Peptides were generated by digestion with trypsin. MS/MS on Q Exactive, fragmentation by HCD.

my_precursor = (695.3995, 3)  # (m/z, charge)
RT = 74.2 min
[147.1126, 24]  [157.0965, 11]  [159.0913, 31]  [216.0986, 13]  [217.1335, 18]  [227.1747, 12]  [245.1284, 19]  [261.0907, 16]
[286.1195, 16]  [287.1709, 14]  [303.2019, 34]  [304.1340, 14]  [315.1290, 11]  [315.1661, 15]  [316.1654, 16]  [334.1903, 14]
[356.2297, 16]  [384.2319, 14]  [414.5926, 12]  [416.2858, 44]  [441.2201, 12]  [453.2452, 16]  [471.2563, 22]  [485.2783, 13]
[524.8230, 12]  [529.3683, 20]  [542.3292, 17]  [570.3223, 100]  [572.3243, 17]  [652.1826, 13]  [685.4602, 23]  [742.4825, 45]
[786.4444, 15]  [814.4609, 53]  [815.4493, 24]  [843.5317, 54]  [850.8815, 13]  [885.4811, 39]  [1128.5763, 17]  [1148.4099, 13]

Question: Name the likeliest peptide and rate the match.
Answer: KGGLDVPFAADGLTGGVLLGVK
Estimated probability: 0.99

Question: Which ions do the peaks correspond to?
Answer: 147.1126 is y1 +K, 303.2019 is y3 +GV, 416.2858 is y4 +L, 529.3683 is y5 +L, 685.4602 is y7 +GV, 742.4825 is y8 +G, 843.5317 is y9 +T, 356.2297 is b4, 471.2563 is b5 +D, 570.3223 is b6 +V, 334.1903 is b7^2+ +P, 885.4811 is b9 +FA, 1128.5763 is b12 +ADG, 453.2452 is b5-H2O, 542.3292 is a6, 157.0965 is internal GV, 216.0986 is internal TGG, 217.1335 is internal PF-CO, 227.1747 is internal LL, 245.1284 is internal PF, 315.1290 is internal AADG, 315.1661 is internal TGGV, 316.1654 is internal PFA

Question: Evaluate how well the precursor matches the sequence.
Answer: The error is +4.3 ppm, given a calculated m/z of 695.3965.

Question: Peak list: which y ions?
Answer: y1, y3, y4, y5, y7, y8 and y9.

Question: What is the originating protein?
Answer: Coatomer subunit beta' (MMYC01_207016, A0A175VV63), residues 421 to 442.